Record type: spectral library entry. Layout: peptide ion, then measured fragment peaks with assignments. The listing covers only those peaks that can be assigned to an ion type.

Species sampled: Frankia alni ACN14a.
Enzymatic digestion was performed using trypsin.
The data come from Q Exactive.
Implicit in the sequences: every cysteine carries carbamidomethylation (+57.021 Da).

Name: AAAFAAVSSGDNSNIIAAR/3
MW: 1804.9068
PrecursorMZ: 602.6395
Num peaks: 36
143.082 42 b2
143.118 16 internal-AV-CO
147.077 9 internal-SS-CO
157.061 10 internal-SS-H2O
157.134 13 internal-IA-CO
158.092 9 y1-NH3
171.113 12 internal-AV
175.072 12 internal-SS
175.119 79 y1
185.128 10 internal-IA
191.118 16 internal-AF-CO
199.181 39 internal-II-CO
214.118 42 b3
219.113 22 internal-AF
227.175 21 internal-II
228.134 16 internal-NI
246.156 17 y2
290.150 38 internal-AAF
315.167 11 internal-SNI
317.193 62 y3
333.192 17 a4
361.186 26 b4
404.230 12 a5
430.278 100 y4
432.223 22 b5
475.268 9 a6
503.259 25 b6
543.362 40 y5
657.404 36 y6
744.441 23 y7
858.482 18 y8
973.511 9 y9
1030.523 15 y10
1117.552 13 y11
1187.570 12 y12-NH3
1204.590 18 y12
Posterior probability: 0.90

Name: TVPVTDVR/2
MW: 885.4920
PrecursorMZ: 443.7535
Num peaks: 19
70.066 41 imm P
72.082 8 imm V
74.061 3 a1
112.087 3 imm R-NH3
158.092 6 y1-NH3
169.134 48 internal-VP-CO
173.129 100 a2
175.119 22 y1
197.129 24 internal-VP
201.124 20 b2
257.161 8 y2-NH3
274.187 83 y2
334.690 8 y6-H2O²⁺
343.695 49 y6²⁺
389.212 3 y3
413.203 16 internal-PVTD
490.263 41 y4
589.330 19 y5
686.377 37 y6
Posterior probability: 0.99

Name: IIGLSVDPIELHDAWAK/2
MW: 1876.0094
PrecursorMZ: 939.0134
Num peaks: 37
143.118 6 internal-IG-CO
147.113 4 y1
159.113 4 internal-SV-CO
171.113 8 internal-IG
187.108 4 internal-SV
199.181 48 a2
201.123 5 y2-NH3
218.150 9 y2
227.175 28 b2
240.134 7 internal-GLS-H2O
258.146 12 internal-GLS
284.197 70 b3
302.134 11 internal-SVD
357.213 6 internal-GLSV
369.286 19 a4
371.229 6 internal-IGLS
397.282 6 b4
404.229 6 y3
466.302 4 b5-H2O
475.267 10 y4
484.315 4 b5
590.307 28 y10²⁺
647.825 6 y11²⁺
698.408 7 b7
705.357 12 internal-PIELHD
727.353 22 y6
740.877 4 y13²⁺
825.927 5 y15²⁺
840.438 16 y7
969.480 15 y8
1082.561 5 y9
1161.605 5 y10-H2O
1179.616 100 y10
1294.643 43 y11
1393.712 15 y12
1480.745 33 y13
1650.850 15 y15
Posterior probability: 0.99

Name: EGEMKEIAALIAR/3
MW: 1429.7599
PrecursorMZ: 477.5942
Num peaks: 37
102.055 18 a1
104.053 5 imm M
115.087 8 internal-AA-CO
143.081 6 internal-AA
157.134 29 internal-IA-CO
158.093 8 y1-NH3
169.061 9 b2-H2O
175.119 49 y1
185.129 27 internal-IA
187.071 5 b2
199.181 11 internal-LI-CO
227.175 5 internal-LI
229.130 14 y2-NH3
236.666 7 y4²⁺
246.156 43 y2
256.166 5 internal-IAA
260.143 7 internal-MK
298.103 13 b3-H2O
298.212 5 internal-ALI
316.114 5 b3
342.214 7 y3-NH3
359.240 100 y3
389.186 4 internal-EMK
429.144 7 b4-H2O
442.267 6 internal-KEIA
472.324 72 y4
543.362 86 y5
614.400 42 y6
686.281 44 b6-H2O
704.292 11 b6
727.487 6 y7
799.367 20 b7-H2O
817.378 4 b7
856.524 8 y8
870.400 11 b8-H2O
941.443 5 b9-H2O
959.455 4 b9
Posterior probability: 0.99

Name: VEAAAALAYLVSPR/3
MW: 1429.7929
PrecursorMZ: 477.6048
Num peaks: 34
115.087 3 internal-AA-CO
136.076 100 imm Y
143.082 4 internal-AA
175.119 16 y1
185.165 10 internal-LV-CO
201.124 16 a2
207.113 8 internal-AY-CO
213.159 4 internal-LV
214.119 9 internal-AAA
229.118 13 b2
235.108 7 internal-AY
249.160 14 internal-YL-CO
255.145 17 y2-NH3
272.124 3 internal-EAA
272.172 11 y2
277.153 6 internal-YL
285.156 8 internal-AAAA
300.154 5 b3
327.204 6 internal-AAAL
342.174 6 y3-NH3
343.160 7 internal-EAAA
359.204 40 y3
371.193 5 b4
440.262 6 y4-H2O
442.226 9 b5
458.272 93 y4
485.270 3 a6
513.267 20 b6
571.357 53 y5
626.350 15 b7
697.389 11 b8
734.420 37 y6
805.458 18 y7
918.544 4 y8
Posterior probability: 0.99